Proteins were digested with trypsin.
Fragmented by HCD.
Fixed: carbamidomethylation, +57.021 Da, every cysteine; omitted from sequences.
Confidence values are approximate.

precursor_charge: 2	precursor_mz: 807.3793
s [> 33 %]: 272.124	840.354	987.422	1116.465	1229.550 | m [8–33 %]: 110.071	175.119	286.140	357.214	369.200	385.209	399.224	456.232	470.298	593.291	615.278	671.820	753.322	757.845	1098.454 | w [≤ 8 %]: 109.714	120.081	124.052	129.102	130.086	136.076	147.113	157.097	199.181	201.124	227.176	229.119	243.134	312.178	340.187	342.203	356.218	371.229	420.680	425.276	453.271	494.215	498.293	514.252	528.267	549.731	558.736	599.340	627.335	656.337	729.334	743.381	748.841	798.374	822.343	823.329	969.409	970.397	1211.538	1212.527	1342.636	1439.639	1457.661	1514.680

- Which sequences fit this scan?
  {"VGDLLEFSCHSGHR": 0.99}

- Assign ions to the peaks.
  175.119 y1
312.178 y2
369.200 y3
456.232 y4
593.291 y5
753.322 y6
840.354 y7
420.680 y7^2
987.422 y8
494.215 y8^2
1116.465 y9
558.736 y9^2
1229.550 y10
615.278 y10^2
1342.636 y11
671.820 y11^2
1457.661 y12
729.334 y12^2
1514.680 y13
757.845 y13^2
157.097 b2
272.124 b3
385.209 b4
498.293 b5
627.335 b6
1439.639 b13
822.343 y7-H2O
823.329 y7-NH3
969.409 y8-H2O
970.397 y8-NH3
1098.454 y9-H2O
549.731 y9-H2O^2
1211.538 y10-H2O
1212.527 y10-NH3
748.841 y13-H2O^2
129.102 a2
357.214 a4
470.298 a5
599.340 a6
798.374 parent-H2O^2
199.181 LL-CO internal
201.124 DL-CO internal
227.176 LL internal
229.119 DL internal
243.134 LE internal
286.140 GDL internal
342.203 DLL internal
356.218 LLE internal
399.224 GDLL internal
110.071 imm(H)
120.081 imm(F)

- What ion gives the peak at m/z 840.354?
  The ion y7 gives the peak at m/z 840.354; it corresponds to the last 7 residues (SCHSGHR), charge 1+.